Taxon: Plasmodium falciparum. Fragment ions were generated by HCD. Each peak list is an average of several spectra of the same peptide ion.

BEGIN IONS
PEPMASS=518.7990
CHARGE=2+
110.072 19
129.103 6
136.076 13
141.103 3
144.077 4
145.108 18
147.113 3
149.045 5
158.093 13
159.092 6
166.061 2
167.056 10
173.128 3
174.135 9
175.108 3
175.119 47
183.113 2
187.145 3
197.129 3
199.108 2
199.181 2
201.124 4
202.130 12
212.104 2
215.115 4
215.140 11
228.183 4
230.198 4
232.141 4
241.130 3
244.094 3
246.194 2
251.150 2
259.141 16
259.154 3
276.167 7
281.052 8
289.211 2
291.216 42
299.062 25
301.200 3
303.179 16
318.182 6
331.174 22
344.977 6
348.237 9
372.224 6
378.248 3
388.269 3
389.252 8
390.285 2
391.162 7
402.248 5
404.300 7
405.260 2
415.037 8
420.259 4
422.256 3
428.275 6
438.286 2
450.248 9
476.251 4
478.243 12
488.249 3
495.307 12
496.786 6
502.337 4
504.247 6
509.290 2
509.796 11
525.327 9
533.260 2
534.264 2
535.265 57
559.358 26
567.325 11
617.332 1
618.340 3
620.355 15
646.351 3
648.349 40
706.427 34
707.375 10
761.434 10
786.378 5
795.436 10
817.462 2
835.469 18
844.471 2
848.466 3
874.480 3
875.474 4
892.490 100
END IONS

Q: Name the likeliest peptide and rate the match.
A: (itraq4)-GEFGIITR
Estimated confidence: 99%
Competing matches: none close

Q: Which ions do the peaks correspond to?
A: 175.119 y1, 276.167 y2, 389.252 y3, 502.337 y4, 559.358 y5, 706.427 y6, 835.469 y7, 202.130 b1, 331.174 b2, 478.243 b3, 535.265 b4, 648.349 b5, 761.434 b6, 158.093 y1-NH3, 259.141 y2-NH3, 372.224 y3-NH3, 817.462 y7-H2O, 844.471 b7-H2O, 174.135 a1, 303.179 a2, 450.248 a3, 620.355 a5, 509.796 parent-H2O²⁺, 187.145 int IT-CO, 197.129 int IT-H2O, 215.140 int IT, 318.182 int FGI, 145.108 tag ion

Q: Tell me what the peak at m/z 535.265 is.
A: m/z 535.265, ion b4, the first 4 residues (GEFG), charge 1+.